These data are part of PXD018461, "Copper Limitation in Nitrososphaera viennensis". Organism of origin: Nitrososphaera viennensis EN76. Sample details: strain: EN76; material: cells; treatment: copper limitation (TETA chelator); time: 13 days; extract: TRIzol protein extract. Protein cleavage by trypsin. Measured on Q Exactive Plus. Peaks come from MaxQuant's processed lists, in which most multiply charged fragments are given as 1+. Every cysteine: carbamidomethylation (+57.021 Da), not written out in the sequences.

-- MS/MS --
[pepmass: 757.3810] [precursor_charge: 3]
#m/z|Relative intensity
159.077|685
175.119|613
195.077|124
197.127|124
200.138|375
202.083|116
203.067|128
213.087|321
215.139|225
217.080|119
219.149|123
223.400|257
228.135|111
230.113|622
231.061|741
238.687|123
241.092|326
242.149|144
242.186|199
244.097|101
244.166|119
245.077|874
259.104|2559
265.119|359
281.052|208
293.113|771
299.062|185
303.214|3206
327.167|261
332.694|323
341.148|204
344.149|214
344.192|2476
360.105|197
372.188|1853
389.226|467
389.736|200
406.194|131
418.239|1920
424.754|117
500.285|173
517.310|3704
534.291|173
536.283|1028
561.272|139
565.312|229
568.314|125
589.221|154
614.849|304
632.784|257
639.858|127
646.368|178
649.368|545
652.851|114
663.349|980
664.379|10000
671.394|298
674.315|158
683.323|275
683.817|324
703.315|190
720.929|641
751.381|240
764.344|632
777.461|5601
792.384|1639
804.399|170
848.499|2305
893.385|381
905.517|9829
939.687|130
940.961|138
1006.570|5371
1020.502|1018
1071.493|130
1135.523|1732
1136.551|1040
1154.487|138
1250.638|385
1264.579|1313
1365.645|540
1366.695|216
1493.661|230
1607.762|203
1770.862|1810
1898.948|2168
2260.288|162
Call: GSNIKYEIDDETGALFVDRK [very strong]
Modified residues: none
Formula: C99H156N26O35
Mass error: -0.6 ppm
Matched intensity: 87%
Species: Nitrososphaera viennensis
Order not shown by the fragments: G1-N3, R19-K20
Marked peaks: 303.21: y2, 418.24: y3, 517.31: y4, 664.38: y5, 332.69: y5 2+, 777.46: y6, 848.50: y7, 424.75: y7 2+, 905.52: y8, 1006.57: y9, 568.31: y10 2+, 1250.64: y11, 1365.65: y12, 1607.76: y14, 804.40: y14 2+, 1770.86: y15, 1898.95: y16, 259.10: b3, 372.19: b4, 500.29: b5, 663.35: b6, 792.38: b7, 1020.50: b9, 1135.52: b10, 1264.58: b11, 632.78: b11 2+, 683.32: b12 2+, 1493.66: b14, 646.37: y5-H2O, 940.96: y16-H2O 2+, 241.09: b3-H2O, 674.32: b12-H2O 2+, 703.32: b13-NH3 2+, 344.19: a4, 751.38: precursor-H2O 3+, 159.08: internal TG, 200.14: internal NI-CO, 202.08: internal SN, 203.07: internal DD-CO, 217.08: internal DE-CO, 228.14: internal NI, 230.11: internal TGA, 231.06: internal DD, 242.15: internal GAL, 242.19: internal IK, 245.08: internal DE, 265.12: internal YE-CO, 293.11: internal YE, 360.11: internal DDE, 406.19: internal YEI, 534.29: internal IKYE